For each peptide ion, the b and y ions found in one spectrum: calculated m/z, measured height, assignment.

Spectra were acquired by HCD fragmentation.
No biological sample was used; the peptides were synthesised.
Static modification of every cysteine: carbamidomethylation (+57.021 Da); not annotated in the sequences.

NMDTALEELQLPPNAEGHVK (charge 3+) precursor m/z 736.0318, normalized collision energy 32
147.113 | 8 = y1
246.091 | 9 = b2
426.222 | 9 = y8²⁺
440.262 | 8 = y4
462.165 | 4 = b4
474.749 | 45 = y9²⁺
533.202 | 4 = b5
569.304 | 3 = y5
646.286 | 3 = b6
651.862 | 3 = y12²⁺
754.384 | 5 = y7
775.329 | 5 = b7
851.437 | 23 = y8
904.372 | 11 = b8
948.490 | 100 = y9
1017.456 | 4 = b9
1061.574 | 10 = y10

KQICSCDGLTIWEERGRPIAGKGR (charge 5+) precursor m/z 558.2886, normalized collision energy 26
175.119 | 4 = y1
232.140 | 1 = y2
257.161 | 1 = b2
265.641 | 3 = b4²⁺
309.157 | 2 = b5²⁺
370.245 | 12 = b3
399.571 | 2 = y11³⁺
446.686 | 2 = b7²⁺
475.197 | 2 = b8²⁺
504.611 | 13 = y13³⁺
530.276 | 11 = b4
542.306 | 21 = y14³⁺
575.988 | 100 = y15³⁺
582.263 | 3 = b10²⁺
613.683 | 18 = y16³⁺
617.308 | 9 = b5
632.690 | 53 = y17³⁺
671.033 | 57 = y18³⁺
724.376 | 13 = y19³⁺
753.387 | 9 = y20³⁺
806.730 | 2 = y21³⁺
892.365 | 2 = b7
949.387 | 9 = b8
1062.471 | 2 = b9

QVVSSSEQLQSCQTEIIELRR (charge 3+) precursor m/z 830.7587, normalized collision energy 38
175.119 | 100 = y1
228.134 | 55 = b2
327.203 | 11 = b3
444.304 | 25 = y3
702.867 | 15 = y11²⁺
766.896 | 30 = y12²⁺
823.438 | 41 = y13²⁺
887.467 | 14 = y14²⁺
951.989 | 12 = y15²⁺
995.505 | 22 = y16²⁺
1039.021 | 27 = y17²⁺
1082.537 | 55 = y18²⁺
1132.071 | 32 = y19²⁺

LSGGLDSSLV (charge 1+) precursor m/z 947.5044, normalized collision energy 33
118.086 | 1 = y1
201.123 | 31 = b2
231.170 | 13 = y2
258.145 | 6 = b3
315.166 | 100 = b4
318.202 | 2 = y3
428.250 | 30 = b5
543.277 | 40 = b6
630.309 | 19 = b7
717.341 | 19 = b8
830.425 | 4 = b9
834.420 | 2 = y9

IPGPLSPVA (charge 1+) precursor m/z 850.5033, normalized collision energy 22
211.144 | 4 = b2
268.166 | 1 = b3
286.176 | 23 = y3
365.218 | 23 = b4
373.208 | 10 = y4
478.302 | 29 = b5
565.334 | 100 = b6
583.345 | 23 = y6
640.366 | 69 = y7
662.387 | 4 = b7
737.419 | 76 = y8
761.456 | 65 = b8

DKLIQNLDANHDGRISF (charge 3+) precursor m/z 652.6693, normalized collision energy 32
166.086 | 100 = y1
244.129 | 69 = b2
253.118 | 11 = y2
357.213 | 73 = b3
416.209 | 32 = y7²⁺
470.297 | 23 = b4
473.230 | 13 = y8²⁺
508.749 | 20 = y9²⁺
566.263 | 13 = y10²⁺
579.325 | 54 = y5
622.805 | 12 = y11²⁺
679.826 | 39 = y12²⁺
694.352 | 52 = y6
743.855 | 52 = y13²⁺
800.397 | 87 = y14²⁺
831.411 | 23 = y7
856.939 | 44 = y15²⁺
895.961 | 5 = b16²⁺
940.510 | 10 = b8
945.454 | 21 = y8
1011.547 | 6 = b9
1016.491 | 22 = y9
1125.590 | 7 = b10
1131.518 | 21 = y10
1244.602 | 9 = y11
1358.645 | 9 = y12

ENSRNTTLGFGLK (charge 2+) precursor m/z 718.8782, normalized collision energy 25
147.113 | 96 = y1
244.093 | 3 = b2
260.197 | 40 = y2
317.218 | 80 = y3
464.287 | 22 = y4
487.226 | 13 = b4
487.239 | 13 = b9²⁺
521.308 | 64 = y5
553.819 | 6 = y10²⁺
560.773 | 4 = b10²⁺
589.283 | 34 = b11²⁺
597.336 | 5 = y11²⁺
601.269 | 6 = b5
634.392 | 19 = y6
645.826 | 12 = b12²⁺
654.357 | 100 = y12²⁺
702.317 | 13 = b6
735.440 | 13 = y7
803.364 | 22 = b7
836.488 | 9 = y8
916.448 | 49 = b8
950.531 | 9 = y9
973.470 | 28 = b9
1120.538 | 48 = b10
1177.560 | 60 = b11
1290.644 | 86 = b12

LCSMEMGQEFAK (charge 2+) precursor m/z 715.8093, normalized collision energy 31
147.113 | 14 = y1
218.150 | 14 = y2
274.122 | 51 = b2
361.154 | 22 = b3
365.218 | 19 = y3
494.261 | 16 = y4
621.237 | 2 = b5
622.320 | 5 = y5
659.267 | 2 = y11²⁺
679.341 | 50 = y6
810.381 | 54 = y7
939.424 | 42 = y8
1070.464 | 31 = y9
1157.497 | 100 = y10
1317.527 | 7 = y11

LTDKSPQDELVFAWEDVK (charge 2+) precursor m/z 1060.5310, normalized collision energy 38
147.113 | 84 = y1
215.139 | 29 = b2
246.181 | 100 = y2
330.166 | 13 = b3
361.208 | 57 = y3
458.261 | 31 = b4
490.251 | 45 = y4
545.293 | 85 = b5
676.330 | 57 = y5
747.367 | 48 = y6
894.436 | 63 = y7
993.504 | 23 = y8
1014.474 | 26 = b9
1575.769 | 28 = y13